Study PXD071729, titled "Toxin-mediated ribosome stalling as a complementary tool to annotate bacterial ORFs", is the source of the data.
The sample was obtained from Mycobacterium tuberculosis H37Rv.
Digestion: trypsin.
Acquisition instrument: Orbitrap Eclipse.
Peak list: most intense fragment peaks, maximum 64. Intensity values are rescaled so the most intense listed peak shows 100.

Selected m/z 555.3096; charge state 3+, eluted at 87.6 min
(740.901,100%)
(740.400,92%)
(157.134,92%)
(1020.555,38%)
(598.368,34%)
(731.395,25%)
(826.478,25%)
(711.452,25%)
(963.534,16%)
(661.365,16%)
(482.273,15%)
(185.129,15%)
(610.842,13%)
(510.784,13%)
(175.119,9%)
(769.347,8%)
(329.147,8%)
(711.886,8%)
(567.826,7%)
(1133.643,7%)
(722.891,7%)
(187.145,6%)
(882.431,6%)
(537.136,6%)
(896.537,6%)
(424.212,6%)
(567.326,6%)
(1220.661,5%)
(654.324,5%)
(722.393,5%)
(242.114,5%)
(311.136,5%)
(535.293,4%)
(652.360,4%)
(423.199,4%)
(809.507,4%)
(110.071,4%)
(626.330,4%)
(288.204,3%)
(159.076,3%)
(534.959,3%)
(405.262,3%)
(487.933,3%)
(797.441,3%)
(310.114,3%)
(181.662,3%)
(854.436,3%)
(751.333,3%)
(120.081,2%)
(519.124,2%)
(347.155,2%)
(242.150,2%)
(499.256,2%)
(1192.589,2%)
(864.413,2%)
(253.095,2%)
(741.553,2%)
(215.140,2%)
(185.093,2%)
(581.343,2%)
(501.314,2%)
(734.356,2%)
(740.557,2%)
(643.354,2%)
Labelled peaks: 740.901 (y(14)^2 iso1), 740.400 (y(14)^2), 157.134 (a(2)), 1020.555 (y(9)), 598.368 (y(5)), 731.395 (y(14)-18^2), 826.478 (y(7)), 711.452 (y(6)), 963.534 (y(8)), 661.365 (y(12)^2), 482.273 (y(8)^2), 185.129 (b(2)), 610.842 (y(11)^2), 510.784 (y(9)^2), 175.119 (y(1)), 711.886 (y(13)^2), 567.826 (y(10)^2 iso1), 1133.643 (y(10)), 567.326 (y(10)^2), 652.360 (y(12)-18^2), 423.199 (int LGHD), 110.071 (immonium H), 288.204 (y(2)), 159.076 (int GT), 310.114 (int GHD), 347.155 (int GTTS), 242.150 (b(3)), 253.095 (int HD), 581.343 (y(5)-17), 501.314 (y(4))
Hits:
  AIGTTSLGHDLPNVLR	very strong, 99%
PTMs: none
Formula: C72H122N22O23
Precursor neutral mass: 1662.907 Da
Residues whose order the peaks leave open: A1-I2, N13-V14